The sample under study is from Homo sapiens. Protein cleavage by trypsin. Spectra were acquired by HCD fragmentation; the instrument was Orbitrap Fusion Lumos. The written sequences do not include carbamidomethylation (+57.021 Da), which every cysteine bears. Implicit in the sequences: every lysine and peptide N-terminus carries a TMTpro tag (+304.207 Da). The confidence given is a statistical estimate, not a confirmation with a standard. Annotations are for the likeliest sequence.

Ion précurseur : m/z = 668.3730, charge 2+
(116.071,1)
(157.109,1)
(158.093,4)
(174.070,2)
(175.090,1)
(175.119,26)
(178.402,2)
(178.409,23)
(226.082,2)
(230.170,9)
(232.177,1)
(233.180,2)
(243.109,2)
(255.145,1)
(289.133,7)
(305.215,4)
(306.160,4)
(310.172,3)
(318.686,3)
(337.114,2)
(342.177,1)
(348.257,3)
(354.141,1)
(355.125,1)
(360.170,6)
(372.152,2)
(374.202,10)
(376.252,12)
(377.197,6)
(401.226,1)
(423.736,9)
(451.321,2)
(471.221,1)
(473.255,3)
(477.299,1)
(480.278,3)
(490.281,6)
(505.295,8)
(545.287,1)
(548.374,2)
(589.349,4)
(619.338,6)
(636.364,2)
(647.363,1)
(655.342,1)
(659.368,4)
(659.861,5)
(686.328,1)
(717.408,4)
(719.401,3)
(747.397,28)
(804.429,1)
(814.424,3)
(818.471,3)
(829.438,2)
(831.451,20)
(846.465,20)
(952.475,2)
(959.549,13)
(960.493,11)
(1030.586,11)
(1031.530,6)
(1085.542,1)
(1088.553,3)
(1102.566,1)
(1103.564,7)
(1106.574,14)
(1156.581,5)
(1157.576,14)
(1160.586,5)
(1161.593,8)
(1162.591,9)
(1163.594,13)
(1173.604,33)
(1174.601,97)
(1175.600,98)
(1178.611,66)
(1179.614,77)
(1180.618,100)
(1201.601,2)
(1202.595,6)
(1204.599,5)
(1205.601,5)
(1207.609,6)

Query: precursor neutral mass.
Mass (neutral) 1334.731 Da, computed as (m/z − 1.00728) × 2.

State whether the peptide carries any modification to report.
No modification to report.

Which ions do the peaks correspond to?
175.12 y1 +R, 306.16 y2 +M, 377.20 y3 +A, 490.28 y4 +L, 589.35 y5 +V, 717.41 y6 +Q, 831.45 y7 +N, 960.49 y8 +E, 376.25 b1 +A, 505.30 b2 +E, 619.34 b3 +N, 747.40 b4 +Q, 846.47 b5 +V, 959.55 b6 +L, 1030.59 b7 +A, 157.11 y1-H2O, 158.09 y1-NH3, 289.13 y2-NH3, 360.17 y3-NH3, 473.26 y4-NH3, 814.42 y7-NH3, 829.44 b5-NH3, 348.26 a1, 477.30 a2, 719.40 a4, 818.47 a5, 659.37 p-H2O++, 659.86 p-NH3++, 342.18 int NQV, 354.14 int ENQ-H2O, 372.15 int ENQ, 471.22 int ENQV, 305.22 tag ion

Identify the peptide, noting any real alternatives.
{"AENQVLAMR": "firm, 99%"}

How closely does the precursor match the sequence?
Calc. m/z 668.3723, error +1.0 ppm.

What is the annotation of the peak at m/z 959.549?
That peak, m/z 959.549, is b6: the first 6 residues (AENQVL), charge 1+.

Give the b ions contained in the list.
b1, b2, b3, b4, b5, b6 and b7.